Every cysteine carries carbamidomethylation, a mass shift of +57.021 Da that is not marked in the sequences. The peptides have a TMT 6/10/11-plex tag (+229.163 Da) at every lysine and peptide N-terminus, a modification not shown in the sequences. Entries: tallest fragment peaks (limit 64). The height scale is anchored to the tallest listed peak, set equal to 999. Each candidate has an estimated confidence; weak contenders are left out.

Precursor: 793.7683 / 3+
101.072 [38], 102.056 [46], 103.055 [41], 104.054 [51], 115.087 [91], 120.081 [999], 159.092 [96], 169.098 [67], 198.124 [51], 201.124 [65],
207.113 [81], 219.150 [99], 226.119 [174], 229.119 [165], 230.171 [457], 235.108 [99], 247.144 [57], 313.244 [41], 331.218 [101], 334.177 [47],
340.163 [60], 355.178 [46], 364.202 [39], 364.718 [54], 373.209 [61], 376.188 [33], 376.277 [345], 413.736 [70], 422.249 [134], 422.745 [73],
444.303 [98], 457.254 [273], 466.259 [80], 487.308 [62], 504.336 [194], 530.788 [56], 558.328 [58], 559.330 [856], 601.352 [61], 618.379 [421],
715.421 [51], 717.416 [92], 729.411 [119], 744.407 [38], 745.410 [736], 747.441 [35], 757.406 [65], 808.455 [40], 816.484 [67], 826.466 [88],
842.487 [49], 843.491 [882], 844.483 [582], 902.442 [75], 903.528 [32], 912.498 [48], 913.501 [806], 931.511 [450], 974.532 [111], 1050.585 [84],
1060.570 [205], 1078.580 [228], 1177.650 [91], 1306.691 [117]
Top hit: TIDWVSFVEVMPQNQK
Confidence: near certain
Alternatives: none found
Modified residues: only the fixed ones; Theoretical neutral mass: 2378.2710 Da; Error: +5.1 ppm; Share of listed intensity explained: 87%; Protein's organism: Mus musculus; Precursor neutral mass: 2378.283 Da
Explained peaks: 120.081 -> imm. F, 843.491 -> y5, 559.330 -> b3, 913.501 -> b6-H2O, 745.410 -> b4, 844.483 -> b5, 230.171 -> cleaved tag, 931.511 -> b6, 618.379 -> y3, 376.277 -> y1, 1078.580 -> b7, 1060.570 -> b7-H2O, 504.336 -> y2, 226.119 -> internal-PQ, 229.119 -> internal-ID, 422.249 -> y5^2, 729.411 -> y4-NH3, 1306.691 -> b9, 974.532 -> y6, 331.218 -> b1, 219.150 -> internal-FV-CO, 235.108 -> internal-SF, 444.303 -> b2, 159.092 -> imm. W, 717.416 -> a4, 1177.650 -> b8, 826.466 -> b5-H2O, 1050.585 -> a7, 207.113 -> internal-SF-CO, 413.736 -> y5-NH3^2, 816.484 -> a5, 201.124 -> internal-ID-CO, 487.308 -> y2-NH3, 601.352 -> y3-NH3, 340.163 -> internal-PQN, 247.144 -> internal-FV, 198.124 -> internal-PQ-CO, 104.054 -> imm. M, 334.177 -> internal-VSF, 102.056 -> imm. E, 101.072 -> imm. Q, 376.188 -> internal-FVE

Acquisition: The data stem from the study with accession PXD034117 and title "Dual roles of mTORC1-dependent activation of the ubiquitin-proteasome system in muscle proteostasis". Sample: Mus musculus. Recorded for this sample: material: skeletal muscle. The protein sample was treated with trypsin for digestion. These spectra were measured on Q Exactive HF.